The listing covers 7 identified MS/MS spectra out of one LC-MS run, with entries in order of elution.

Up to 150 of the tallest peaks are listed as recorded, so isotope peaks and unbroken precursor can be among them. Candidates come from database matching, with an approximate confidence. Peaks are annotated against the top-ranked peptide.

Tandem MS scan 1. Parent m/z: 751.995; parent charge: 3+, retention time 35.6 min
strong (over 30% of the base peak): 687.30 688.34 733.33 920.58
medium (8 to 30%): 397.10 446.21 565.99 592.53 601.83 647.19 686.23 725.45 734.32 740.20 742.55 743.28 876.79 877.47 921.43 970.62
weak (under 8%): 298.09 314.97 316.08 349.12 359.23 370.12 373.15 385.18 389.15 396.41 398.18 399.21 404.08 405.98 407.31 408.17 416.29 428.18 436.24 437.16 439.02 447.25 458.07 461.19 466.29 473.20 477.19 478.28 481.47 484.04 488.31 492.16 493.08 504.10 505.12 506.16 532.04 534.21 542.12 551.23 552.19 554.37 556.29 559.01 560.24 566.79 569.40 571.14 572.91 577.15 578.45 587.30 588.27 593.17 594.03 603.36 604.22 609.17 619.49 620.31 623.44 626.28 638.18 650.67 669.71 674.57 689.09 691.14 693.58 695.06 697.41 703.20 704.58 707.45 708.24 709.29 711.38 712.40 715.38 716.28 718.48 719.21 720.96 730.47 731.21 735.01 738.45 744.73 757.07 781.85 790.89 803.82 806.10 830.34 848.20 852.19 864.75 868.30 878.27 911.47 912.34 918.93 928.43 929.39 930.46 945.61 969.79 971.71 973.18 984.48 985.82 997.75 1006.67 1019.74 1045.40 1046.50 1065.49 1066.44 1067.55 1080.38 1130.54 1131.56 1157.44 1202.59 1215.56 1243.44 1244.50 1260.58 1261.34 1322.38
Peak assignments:
m/z 389.15: y3
m/z 397.10: b4-H2O
m/z 398.18: b4-H2O iso1
m/z 488.31: y4
m/z 565.99: y14+++
m/z 603.36: y5
m/z 647.19: y17+++
m/z 686.23: b13-H2O++
m/z 733.33: y12++
m/z 876.79: y15++
m/z 920.58: y16++
Candidate sequences: {"ESVVSGDDRAEEDM(ox)DDVLEK": "secure"}
PTMs: oxidation on M14
Calculated monoisotopic mass: 2252.9591 Da
Matched intensity: 20%
Cleavages seen: 8 of 19
Residues the ladder does not order: E1-V3, R9-D15, L18-K20

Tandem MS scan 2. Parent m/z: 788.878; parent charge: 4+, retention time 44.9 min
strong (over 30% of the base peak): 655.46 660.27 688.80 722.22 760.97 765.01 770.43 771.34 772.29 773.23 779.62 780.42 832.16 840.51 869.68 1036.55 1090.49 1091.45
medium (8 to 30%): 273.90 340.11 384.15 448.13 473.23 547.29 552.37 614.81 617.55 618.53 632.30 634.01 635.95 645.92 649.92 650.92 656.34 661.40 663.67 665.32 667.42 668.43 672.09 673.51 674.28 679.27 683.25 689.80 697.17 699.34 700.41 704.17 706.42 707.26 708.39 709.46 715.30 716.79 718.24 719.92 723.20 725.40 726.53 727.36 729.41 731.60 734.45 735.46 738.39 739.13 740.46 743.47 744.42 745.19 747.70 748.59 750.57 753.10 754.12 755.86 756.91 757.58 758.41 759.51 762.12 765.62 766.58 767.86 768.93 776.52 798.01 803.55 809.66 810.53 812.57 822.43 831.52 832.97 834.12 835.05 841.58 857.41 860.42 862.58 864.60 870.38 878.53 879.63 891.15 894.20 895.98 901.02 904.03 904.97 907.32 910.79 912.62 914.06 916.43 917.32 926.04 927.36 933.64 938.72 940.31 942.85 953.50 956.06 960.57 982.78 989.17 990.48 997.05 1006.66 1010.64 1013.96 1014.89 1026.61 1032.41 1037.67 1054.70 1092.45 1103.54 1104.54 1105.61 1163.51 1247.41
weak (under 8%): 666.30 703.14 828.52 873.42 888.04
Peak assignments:
m/z 340.11: b3
m/z 448.13: y4
m/z 547.29: y5
m/z 655.46: b19+++
m/z 660.27: y6
m/z 661.40: y6 iso1
m/z 722.22: b21+++
m/z 765.01: b22+++
m/z 860.42: y8
m/z 878.53: y17++
m/z 914.06: b18++
m/z 1090.49: y10
m/z 1091.45: y10 iso1
Candidate sequences: {"IPEINSSDM(ox)SAHVTSPSGHVTEAEIVPM(ox)GK": "secure"}
PTMs: oxidation on M9 and oxidation on M28
Calculated monoisotopic mass: 3151.4802 Da
Matched intensity: 13%
Cleavages seen: 10 of 29
Residues the ladder does not order: I1-E3, I4-V13, T14-G18, A23-E24, P27-K30

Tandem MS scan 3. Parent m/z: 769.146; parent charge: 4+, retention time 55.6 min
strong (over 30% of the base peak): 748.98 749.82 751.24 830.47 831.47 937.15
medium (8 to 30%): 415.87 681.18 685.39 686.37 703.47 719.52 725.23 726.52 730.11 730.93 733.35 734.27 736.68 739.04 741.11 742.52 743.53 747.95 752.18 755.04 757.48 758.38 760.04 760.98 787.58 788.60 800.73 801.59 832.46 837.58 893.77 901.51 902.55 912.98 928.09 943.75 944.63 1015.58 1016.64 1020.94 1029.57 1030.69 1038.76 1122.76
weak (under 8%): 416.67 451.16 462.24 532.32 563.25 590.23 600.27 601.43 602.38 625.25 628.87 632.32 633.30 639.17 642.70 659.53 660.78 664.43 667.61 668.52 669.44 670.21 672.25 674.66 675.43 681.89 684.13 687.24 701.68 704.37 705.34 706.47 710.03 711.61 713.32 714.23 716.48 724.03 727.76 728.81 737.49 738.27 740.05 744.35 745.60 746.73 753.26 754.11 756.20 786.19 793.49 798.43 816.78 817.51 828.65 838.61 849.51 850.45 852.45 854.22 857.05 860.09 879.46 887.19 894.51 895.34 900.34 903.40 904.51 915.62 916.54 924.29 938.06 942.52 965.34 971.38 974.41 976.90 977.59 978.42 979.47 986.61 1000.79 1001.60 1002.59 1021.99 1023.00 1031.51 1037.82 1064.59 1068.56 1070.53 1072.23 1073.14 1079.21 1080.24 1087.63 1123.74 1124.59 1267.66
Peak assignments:
m/z 415.87: y8++
m/z 462.24: y4
m/z 563.25: y5
m/z 725.23: b21+++
m/z 733.35: y7
m/z 734.27: y7 iso1
m/z 748.98: b22+++
m/z 751.24: y14++
m/z 787.58: b16++
m/z 830.47: y8
m/z 831.47: y8 iso1
m/z 893.77: b18++
m/z 901.51: y9
m/z 902.55: y9 iso1
m/z 937.15: b19++
m/z 943.75: y27+++
m/z 1015.58: y10
m/z 1016.64: y10 iso1
m/z 1122.76: b22++
Candidate sequences: {"SASIKPHEAPSPSAVNPDSWNAPGLTTLTK": "probable"}
PTMs: none
Calculated monoisotopic mass: 3072.5516 Da
Matched intensity: 32%
Cleavages seen: 10 of 29
Residues the ladder does not order: S1-S3, I4-N16, P17-D18, G24-L25, T27-K30

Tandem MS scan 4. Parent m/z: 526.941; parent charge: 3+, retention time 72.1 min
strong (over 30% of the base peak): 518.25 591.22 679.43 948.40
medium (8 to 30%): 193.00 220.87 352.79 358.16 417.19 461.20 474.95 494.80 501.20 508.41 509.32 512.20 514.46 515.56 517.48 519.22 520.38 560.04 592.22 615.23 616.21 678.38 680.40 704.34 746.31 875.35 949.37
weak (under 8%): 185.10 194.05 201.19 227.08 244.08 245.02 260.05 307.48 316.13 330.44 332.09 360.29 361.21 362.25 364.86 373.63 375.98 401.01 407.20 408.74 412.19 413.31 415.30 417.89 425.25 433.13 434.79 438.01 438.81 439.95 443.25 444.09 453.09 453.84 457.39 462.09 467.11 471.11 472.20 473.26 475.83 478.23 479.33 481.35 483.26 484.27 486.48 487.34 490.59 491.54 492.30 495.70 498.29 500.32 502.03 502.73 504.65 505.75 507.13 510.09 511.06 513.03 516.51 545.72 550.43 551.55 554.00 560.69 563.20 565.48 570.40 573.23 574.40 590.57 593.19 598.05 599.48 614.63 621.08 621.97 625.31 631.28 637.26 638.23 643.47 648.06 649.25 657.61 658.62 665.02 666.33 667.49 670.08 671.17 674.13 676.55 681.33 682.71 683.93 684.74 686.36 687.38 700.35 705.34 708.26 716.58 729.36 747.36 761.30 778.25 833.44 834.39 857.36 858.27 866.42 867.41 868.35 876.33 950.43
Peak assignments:
m/z 332.09: y3
m/z 352.79: b6++
m/z 417.19: b7++
m/z 461.20: y4
m/z 462.09: y4 iso1
m/z 474.95: b8++
m/z 494.80: y9++
m/z 501.20: y5-NH3
m/z 518.25: y5
m/z 519.22: y5 iso1
m/z 560.04: b10++
m/z 591.22: b5
m/z 592.22: b5 iso1
m/z 615.23: b11-H2O++
m/z 631.28: y6
m/z 704.34: b6
m/z 705.34: b6 iso1
m/z 746.31: y7
m/z 747.36: y7 iso1
m/z 833.44: b7
m/z 834.39: b7 iso1
m/z 875.35: y8
m/z 876.33: y8 iso1
m/z 948.40: b8
m/z 949.37: b8 iso1
Candidate sequences: {"YTLNVLEDLGEGQK": "secure"}
PTMs: none
Calculated monoisotopic mass: 1577.7937 Da
Matched intensity: 38%
Cleavages seen: 7 of 13
Residues the ladder does not order: Y1-V5, G12-K14

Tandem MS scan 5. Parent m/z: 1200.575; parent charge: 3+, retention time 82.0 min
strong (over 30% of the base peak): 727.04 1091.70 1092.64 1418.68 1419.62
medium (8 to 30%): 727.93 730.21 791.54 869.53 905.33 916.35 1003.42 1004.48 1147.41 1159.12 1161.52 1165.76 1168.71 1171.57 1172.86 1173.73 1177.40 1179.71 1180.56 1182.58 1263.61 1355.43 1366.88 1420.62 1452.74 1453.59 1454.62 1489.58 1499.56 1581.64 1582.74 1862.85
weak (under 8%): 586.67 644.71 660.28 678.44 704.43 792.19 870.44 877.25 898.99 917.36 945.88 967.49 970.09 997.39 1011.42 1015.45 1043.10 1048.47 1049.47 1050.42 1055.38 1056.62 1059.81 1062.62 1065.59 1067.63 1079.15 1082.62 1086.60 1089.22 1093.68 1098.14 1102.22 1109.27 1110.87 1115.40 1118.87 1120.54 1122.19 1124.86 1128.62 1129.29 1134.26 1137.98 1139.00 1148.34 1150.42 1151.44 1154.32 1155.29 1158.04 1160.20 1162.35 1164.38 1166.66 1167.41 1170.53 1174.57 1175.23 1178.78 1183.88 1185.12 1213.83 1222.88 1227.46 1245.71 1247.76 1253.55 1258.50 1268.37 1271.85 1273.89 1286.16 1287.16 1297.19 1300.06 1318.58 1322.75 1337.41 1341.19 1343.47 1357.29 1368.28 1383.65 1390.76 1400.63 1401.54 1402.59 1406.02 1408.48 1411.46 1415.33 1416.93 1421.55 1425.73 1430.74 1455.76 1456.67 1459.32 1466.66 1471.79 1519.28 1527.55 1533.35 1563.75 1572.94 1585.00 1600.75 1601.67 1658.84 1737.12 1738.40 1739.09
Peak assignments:
m/z 660.28: b6
m/z 704.43: y6
m/z 727.04: y14++
m/z 791.54: y15++
m/z 869.53: y17++
m/z 905.33: y18++
m/z 916.35: y8
m/z 917.36: y8 iso1
m/z 1003.42: y9
m/z 1091.70: y21++
m/z 1161.52: b10
m/z 1162.35: b10 iso1
m/z 1171.57: y11
m/z 1258.50: y12
m/z 1263.61: b24++
m/z 1355.43: y13
m/z 1418.68: b13
m/z 1419.62: b13 iso1
m/z 1452.74: y14
m/z 1453.59: y14 iso1
m/z 1581.64: y15
m/z 1582.74: y15 iso1
m/z 1862.85: b17
Candidate sequences: {"QVM(ox)SVVQDEESGLPFEAGVEPPSPASPDSVTELR": "probable"}
PTMs: oxidation on M3
Calculated monoisotopic mass: 3598.6985 Da
Matched intensity: 37%
Cleavages seen: 14 of 33
Residues the ladder does not order: Q1-V6, Q7-E10, S11-L13, P14-E16, G18-V19, P27-D28, S29-R34

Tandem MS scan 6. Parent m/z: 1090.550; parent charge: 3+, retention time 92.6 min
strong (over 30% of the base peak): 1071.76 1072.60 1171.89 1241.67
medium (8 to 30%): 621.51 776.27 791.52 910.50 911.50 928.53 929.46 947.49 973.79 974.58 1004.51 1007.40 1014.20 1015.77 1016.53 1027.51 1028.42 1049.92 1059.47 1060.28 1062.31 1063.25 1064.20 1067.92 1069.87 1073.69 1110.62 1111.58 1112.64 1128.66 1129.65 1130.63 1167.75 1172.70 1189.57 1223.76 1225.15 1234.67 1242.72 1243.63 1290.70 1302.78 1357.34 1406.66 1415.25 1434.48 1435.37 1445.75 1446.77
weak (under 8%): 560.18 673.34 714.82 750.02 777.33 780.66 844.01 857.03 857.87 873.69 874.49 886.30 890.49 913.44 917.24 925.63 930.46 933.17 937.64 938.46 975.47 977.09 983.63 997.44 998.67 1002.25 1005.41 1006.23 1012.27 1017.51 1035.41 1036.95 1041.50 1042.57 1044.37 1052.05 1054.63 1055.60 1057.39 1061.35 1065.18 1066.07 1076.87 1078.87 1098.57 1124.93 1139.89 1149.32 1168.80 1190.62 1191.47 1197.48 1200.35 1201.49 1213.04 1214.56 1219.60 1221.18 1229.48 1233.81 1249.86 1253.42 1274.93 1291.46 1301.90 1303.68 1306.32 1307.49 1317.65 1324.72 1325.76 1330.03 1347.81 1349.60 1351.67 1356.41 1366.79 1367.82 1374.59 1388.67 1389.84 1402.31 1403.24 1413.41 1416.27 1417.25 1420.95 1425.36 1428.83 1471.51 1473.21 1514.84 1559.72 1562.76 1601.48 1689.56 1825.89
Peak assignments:
m/z 776.27: y6
m/z 777.33: y6 iso1
m/z 791.52: b15++
m/z 910.50: b8-H2O
m/z 928.53: b8
m/z 973.79: y17++
m/z 1004.51: y8
m/z 1005.41: y8 iso1
m/z 1014.20: y18-H2O++
m/z 1015.77: b9
m/z 1069.87: b20++
m/z 1071.76: y19++
m/z 1110.62: b10-H2O
m/z 1128.66: b10
m/z 1129.65: b10 iso1
m/z 1171.89: y21++
m/z 1189.57: y10
m/z 1190.62: y10 iso1
m/z 1317.65: y11
m/z 1324.72: b12
m/z 1325.76: b12 iso1
m/z 1357.34: y24-H2O++
m/z 1445.75: y12
m/z 1446.77: y12 iso1
m/z 1559.72: y13
Candidate sequences: {"QLSLPEFISLPVGTVENQQGQDIDDNWVK": "probable"}
PTMs: none
Calculated monoisotopic mass: 3268.6252 Da
Matched intensity: 28%
Cleavages seen: 12 of 28
Residues the ladder does not order: Q1-I8, P11-V12, G13-V15, D22-I23, D24-K29

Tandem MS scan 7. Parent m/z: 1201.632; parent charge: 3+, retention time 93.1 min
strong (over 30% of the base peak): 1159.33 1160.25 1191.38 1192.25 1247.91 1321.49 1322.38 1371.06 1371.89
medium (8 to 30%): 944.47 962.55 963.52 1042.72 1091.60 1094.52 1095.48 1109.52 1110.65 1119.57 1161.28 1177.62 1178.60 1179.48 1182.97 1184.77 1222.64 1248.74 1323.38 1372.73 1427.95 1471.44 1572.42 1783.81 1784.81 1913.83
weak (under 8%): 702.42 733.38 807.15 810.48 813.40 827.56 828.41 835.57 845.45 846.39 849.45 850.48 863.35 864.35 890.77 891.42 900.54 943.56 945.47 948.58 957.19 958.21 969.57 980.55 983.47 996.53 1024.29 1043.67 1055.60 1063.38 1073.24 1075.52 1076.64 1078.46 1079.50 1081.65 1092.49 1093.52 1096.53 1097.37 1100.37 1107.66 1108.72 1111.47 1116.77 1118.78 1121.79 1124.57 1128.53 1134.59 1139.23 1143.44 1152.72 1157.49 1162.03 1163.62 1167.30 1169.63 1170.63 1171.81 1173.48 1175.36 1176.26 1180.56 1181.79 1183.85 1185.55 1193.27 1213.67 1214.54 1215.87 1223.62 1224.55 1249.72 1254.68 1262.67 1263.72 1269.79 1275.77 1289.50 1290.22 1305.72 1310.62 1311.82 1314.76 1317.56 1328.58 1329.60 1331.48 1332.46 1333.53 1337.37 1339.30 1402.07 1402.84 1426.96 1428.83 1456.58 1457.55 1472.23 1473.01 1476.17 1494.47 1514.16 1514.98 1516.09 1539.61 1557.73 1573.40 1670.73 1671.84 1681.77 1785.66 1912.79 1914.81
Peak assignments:
m/z 863.35: b8
m/z 864.35: b8 iso1
m/z 900.54: y8
m/z 944.47: b9-H2O
m/z 945.47: b9-H2O iso1
m/z 962.55: b9
m/z 963.52: b9 iso1
m/z 1042.72: y18++
m/z 1091.60: b10-H2O or y29-H2O+++
m/z 1109.52: b10
m/z 1110.65: b10 iso1
m/z 1191.38: y21++
m/z 1222.64: b11
m/z 1223.62: b11 iso1
m/z 1247.91: y22++
m/z 1321.49: y23++
m/z 1371.06: y24++
Candidate sequences: {"EIAFDSSLVFIPAEFRPAPLQNM(ox)LPSLM(ox)APLR": "probable"}
PTMs: oxidation on M23 and oxidation on M28
Calculated monoisotopic mass: 3601.8677 Da
Matched intensity: 29%
Cleavages seen: 6 of 31
Residues the ladder does not order: E1-L8, P12-E14, F15-L24, P25-R32

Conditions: The sample was prepared from Mus musculus. The study tests whether silencing sortilin with an antisense oligonucleotide reduces atherosclerosis and vascular calcification, and whether the effect depends on sex. Male and female Ldlr-deficient mice on a high-fat diet received a control antisense oligonucleotide or the sortilin one for 15 weeks (n=5 per group). Aortic arches were analysed by label-free proteomics. Sample conditions: material: aortic arch; genotype: Ldlr knockout; medium: high-fat diet; time: 15 weeks of treatment; treatment: control antisense oligonucleotide (ASO-CT). Proteolysis: trypsin. Acquired on Orbitrap Fusion Lumos with CID. Fragments were measured at unit resolution, so match them within 0.5 m/z.